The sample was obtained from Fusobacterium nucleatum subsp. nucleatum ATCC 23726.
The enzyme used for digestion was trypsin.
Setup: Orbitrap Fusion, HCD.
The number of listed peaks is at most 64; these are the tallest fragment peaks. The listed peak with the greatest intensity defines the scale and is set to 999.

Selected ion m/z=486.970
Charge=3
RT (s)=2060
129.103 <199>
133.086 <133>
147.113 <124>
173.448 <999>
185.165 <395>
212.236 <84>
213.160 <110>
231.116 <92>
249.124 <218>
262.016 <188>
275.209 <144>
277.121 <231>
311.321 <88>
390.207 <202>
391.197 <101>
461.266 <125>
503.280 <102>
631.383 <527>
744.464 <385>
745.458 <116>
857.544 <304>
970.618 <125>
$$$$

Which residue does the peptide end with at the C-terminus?
Lysine, K.

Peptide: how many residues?
Length: 13 residues.

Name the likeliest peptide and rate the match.
VIEFIIIGLGEKK
Est. probability: 0.99
Also possible: none close

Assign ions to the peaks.
129.103: y1-H2O+ | 147.113: y1+ | 185.165: a2+ | 213.160: b2+ | 249.124: int(EF-CO) | 275.209: y2+ | 277.121: int(EF) | 461.266: y4+ | 631.383: y6+ | 744.464: y7+ | 857.544: y8+ | 970.618: y9+